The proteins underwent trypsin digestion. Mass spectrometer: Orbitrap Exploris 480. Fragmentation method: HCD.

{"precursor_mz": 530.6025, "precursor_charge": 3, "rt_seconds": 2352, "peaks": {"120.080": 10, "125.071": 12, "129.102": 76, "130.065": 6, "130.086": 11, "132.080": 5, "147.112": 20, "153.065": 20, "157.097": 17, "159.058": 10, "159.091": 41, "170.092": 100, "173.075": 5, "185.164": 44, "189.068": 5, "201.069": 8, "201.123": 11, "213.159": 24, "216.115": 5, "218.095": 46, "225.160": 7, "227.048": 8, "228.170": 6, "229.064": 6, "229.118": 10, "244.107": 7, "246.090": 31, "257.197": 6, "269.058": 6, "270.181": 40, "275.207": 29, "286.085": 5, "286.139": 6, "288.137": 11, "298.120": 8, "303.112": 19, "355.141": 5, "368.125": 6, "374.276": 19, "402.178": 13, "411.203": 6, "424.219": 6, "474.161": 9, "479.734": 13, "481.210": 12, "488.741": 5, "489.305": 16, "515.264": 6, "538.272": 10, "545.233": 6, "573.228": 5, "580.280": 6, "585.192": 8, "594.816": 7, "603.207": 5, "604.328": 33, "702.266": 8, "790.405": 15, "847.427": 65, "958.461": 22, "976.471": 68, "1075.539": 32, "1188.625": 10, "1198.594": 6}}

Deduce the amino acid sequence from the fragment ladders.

The 3+ precursor ion, m/z 530.6025, has neutral mass 1588.786 Da.

Reading the y ions from the C-terminus, with water plus a proton (19.018) as the start:
y1 147.112: +128.094 = K
y2 275.207: +128.095 = K
y3 374.276: +99.069 = V
y4 489.305: +115.029 = D
y5 604.328: +115.023 = D
y6 790.405: +186.077 = W
y7 847.427: +57.022 = G
y8 976.471: +129.044 = E
y9 1075.539: +99.068 = V
y10 1188.625: +113.086 = L/I
From the final y ion to the full peptide (MH+): 401.17 = an open gap

The b series is read from the N-terminus and starts from a proton (1.007):
b2 246.090: +245.083 = maybe M + N; order not shown
b3 303.112: +57.022 = G
b4 402.178: +99.066 = V
b5 515.264: +113.086 = L/I

Sequence with mass gaps: <245.083>GVLVEGWDDVKK. L stands for leucine or isoleucine, which have the same mass.

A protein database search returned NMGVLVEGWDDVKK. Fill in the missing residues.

NM weighs 245.083, for the gap of 245.083.
Calculated mass 1588.792 Da; observed 1588.786 Da.

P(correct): 99%
Ion assignments:
- 129.102: y1-H2O+
- 130.086: y1-NH3+
- 147.112: y1+
- 157.097: int GV
- 159.091: Imm-W
- 185.164: int VL-CO
- 189.068: int MG
- 201.123: int VE-CO
- 213.159: int VL
- 216.115: int GW-CO
- 218.095: a2+
- 228.170: int VK
- 229.064: b2-NH3+
- 229.118: int VE
- 244.107: int GW
- 246.090: b2+
- 257.197: y2-H2O+
- 270.181: int GVL
- 275.207: y2+
- 286.085: b3-NH3+
- 286.139: int VEG
- 288.137: int MGV
- 303.112: b3+
- 374.276: y3+
- 402.178: b4+
- 424.219: y7++
- 474.161: int GWDD
- 479.734: y8-H2O++
- 488.741: y8++
- 489.305: y4+
- 515.264: b5+
- 538.272: y9++
- 594.816: y10++
- 604.328: y5+
- 790.405: y6+
- 847.427: y7+
- 958.461: y8-H2O+
- 976.471: y8+
- 1075.539: y9+
- 1188.625: y10+